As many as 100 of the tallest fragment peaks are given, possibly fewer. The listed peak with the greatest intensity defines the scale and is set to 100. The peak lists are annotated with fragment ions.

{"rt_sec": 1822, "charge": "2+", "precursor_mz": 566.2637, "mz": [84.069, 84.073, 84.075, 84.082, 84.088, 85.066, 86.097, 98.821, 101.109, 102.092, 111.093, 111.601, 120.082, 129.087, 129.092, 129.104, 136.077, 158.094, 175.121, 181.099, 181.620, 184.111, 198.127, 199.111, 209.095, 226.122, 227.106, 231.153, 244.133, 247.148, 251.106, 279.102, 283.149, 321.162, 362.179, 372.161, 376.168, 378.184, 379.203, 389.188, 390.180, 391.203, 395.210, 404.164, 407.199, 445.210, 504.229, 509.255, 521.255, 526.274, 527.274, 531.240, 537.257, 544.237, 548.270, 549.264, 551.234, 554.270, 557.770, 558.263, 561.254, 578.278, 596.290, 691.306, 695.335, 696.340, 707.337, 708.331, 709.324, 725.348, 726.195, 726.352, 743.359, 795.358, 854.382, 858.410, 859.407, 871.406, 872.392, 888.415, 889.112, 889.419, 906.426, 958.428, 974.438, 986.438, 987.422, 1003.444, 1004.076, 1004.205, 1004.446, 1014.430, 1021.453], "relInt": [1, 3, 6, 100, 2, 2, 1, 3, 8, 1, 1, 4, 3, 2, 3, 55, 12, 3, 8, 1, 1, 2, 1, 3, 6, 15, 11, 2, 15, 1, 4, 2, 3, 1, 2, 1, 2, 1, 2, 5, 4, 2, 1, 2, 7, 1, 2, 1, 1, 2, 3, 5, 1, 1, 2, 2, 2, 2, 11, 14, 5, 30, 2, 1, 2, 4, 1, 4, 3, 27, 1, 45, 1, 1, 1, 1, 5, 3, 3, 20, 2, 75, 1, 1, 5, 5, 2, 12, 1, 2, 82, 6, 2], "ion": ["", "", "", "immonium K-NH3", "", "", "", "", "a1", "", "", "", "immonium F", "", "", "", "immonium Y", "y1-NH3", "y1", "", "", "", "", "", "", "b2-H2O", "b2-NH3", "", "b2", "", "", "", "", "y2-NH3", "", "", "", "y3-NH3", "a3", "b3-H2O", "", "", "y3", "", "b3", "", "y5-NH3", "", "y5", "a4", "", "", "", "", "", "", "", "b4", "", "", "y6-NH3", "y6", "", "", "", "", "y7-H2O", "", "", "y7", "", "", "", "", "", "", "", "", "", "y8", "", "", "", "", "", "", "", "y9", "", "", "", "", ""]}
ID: KDYFGS(-h2o)GGYR - 90%
Formula: C52H70N14O15
Precursor error: -1.5 ppm
Intensity explained: 41%

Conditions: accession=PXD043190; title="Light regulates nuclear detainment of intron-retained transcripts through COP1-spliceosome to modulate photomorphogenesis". Sampled organism(s): Arabidopsis thaliana. Experimental condition: genotype: DCS2 overexpression (YFP tag); treatment: immunoprecipitation bait DCS2 (YFP tag). Digestion enzyme: trypsin. Instrument: Orbitrap Fusion, HCD.